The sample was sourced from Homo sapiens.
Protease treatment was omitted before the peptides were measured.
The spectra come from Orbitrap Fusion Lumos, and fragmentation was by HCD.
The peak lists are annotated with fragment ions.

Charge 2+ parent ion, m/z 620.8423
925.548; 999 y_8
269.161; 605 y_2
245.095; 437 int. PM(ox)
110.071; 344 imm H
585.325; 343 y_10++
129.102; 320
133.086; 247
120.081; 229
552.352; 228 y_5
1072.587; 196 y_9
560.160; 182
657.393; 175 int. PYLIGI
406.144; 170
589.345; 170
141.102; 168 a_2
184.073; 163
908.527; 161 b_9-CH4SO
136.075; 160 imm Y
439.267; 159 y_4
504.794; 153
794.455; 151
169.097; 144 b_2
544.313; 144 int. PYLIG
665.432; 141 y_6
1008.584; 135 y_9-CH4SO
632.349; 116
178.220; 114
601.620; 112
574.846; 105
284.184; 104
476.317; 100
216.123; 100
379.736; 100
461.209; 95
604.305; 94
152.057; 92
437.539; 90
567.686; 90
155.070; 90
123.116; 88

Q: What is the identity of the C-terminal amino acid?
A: Leucine or isoleucine, L/I.

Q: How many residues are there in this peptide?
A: Residue count: 11.

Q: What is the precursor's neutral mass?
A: In daltons, 1239.670, from (m/z − 1.00728) × 2.

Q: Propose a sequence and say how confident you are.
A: APM(ox)PYLIGIHL (99%)